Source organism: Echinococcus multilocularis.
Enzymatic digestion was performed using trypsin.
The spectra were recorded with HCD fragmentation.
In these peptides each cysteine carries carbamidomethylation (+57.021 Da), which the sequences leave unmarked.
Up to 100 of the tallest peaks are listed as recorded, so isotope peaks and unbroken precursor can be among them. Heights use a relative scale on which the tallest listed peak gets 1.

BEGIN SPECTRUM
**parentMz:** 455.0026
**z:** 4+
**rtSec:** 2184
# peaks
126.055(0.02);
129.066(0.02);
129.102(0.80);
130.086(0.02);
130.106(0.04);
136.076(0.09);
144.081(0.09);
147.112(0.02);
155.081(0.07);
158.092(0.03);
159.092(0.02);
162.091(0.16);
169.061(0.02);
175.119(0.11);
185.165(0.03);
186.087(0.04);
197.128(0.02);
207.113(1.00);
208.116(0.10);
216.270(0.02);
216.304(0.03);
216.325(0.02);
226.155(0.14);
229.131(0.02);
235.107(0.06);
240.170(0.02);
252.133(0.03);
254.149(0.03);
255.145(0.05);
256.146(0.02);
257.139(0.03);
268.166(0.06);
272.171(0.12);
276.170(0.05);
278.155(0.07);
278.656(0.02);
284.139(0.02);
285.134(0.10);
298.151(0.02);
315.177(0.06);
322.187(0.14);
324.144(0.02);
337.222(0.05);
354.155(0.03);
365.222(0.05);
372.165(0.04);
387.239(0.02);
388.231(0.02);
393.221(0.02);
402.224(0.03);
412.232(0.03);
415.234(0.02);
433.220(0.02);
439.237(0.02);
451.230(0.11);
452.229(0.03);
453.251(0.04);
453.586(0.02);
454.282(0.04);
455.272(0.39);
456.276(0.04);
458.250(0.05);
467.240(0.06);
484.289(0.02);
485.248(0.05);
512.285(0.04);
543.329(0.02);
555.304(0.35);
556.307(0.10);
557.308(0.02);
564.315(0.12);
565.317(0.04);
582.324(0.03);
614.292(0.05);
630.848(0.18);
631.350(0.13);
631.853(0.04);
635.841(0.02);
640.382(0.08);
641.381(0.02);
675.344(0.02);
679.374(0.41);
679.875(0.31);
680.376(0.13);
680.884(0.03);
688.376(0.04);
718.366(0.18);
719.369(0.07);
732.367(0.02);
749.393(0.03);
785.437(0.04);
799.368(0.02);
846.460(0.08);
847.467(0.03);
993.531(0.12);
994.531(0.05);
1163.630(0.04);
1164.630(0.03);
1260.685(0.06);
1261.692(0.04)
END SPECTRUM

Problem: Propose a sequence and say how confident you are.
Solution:
  SFPKPPGIFKYPWPR (confidence 99%)

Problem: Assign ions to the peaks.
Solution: 136.076: immonium Y; 155.081: int. PG; 158.092: y1-NH3; 159.092: immonium W; 175.119: y1; 207.113: a2; 208.116: a2 isotope; 226.155: int. PK; 235.107: b2; 252.133: int. PPG; 255.145: y2-NH3; 256.146: int. PW-CO; 268.166: int. PGI; 272.171: y2; 276.170: int. FK; 278.155: y4++; 278.656: y4++ isotope; 284.139: int. PW; 415.234: int. PGIF; 439.237: int. FKY; 453.251: y11+++; 453.586: y11+++ isotope; 458.250: y3; 512.285: int. PPGIF; 543.329: int. PGIFK; 555.304: y4; 556.307: y4 isotope; 557.308: y4 2nd isotope; 582.324: y9++; 630.848: y10++; 631.350: y10++ isotope; 631.853: y10++ 2nd isotope; 640.382: int. PPGIFK; 641.381: int. PPGIFK isotope; 679.374: y11++; 679.875: y11++ isotope; 680.376: y11++ 2nd isotope; 680.884: y11++ 3rd isotope; 718.366: y5; 719.369: y5 isotope; 846.460: y6; 847.467: y6 isotope; 993.531: y7; 994.531: y7 isotope; 1163.630: y9; 1164.630: y9 isotope; 1260.685: y10; 1261.692: y10 isotope

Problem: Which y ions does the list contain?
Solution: y1, y2, y3, y4, y5, y6, y7, y9, y10 and y11.